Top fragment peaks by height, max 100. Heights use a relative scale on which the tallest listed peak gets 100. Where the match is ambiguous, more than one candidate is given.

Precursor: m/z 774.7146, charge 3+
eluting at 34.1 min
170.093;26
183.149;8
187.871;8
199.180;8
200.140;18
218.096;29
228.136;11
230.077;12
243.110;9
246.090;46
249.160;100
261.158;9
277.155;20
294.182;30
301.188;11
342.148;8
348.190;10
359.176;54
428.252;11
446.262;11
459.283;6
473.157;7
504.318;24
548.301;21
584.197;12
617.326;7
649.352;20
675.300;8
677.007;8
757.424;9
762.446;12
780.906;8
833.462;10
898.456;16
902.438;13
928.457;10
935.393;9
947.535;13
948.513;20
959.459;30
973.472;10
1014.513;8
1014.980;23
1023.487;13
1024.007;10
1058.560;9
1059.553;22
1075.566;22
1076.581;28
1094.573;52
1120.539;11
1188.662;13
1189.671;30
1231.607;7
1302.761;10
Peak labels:
294.182  y2 +FK
504.318  y4 +PI
898.456  y7 +SC[Carbamidomethyl]F
1094.573  y9 +PV
780.906  y13^2+
902.438  y15^2+ +DQ
959.459  y16^2+ +N
1023.487  y17^2+ +Q
277.155  b2 +YI
1014.980  b17^2+
249.160  a2
Proposed sequence: YIQNDQDITHPVSC[Carbamidomethyl]FPIFK
Probability correct: 99%
Modified residues: carbamidomethylation on C14 | Precursor mass error: +3.0 ppm | Intensity explained: 34% | Order not fixed by the main ion series: Y1-I2, D5-Q6, D7-H10, P11-V12, S13-F15, P16-I17, F18-K19

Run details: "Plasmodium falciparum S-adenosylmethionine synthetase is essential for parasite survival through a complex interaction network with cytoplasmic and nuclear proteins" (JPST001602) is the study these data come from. Protease: trypsin. Fragmentation = HCD.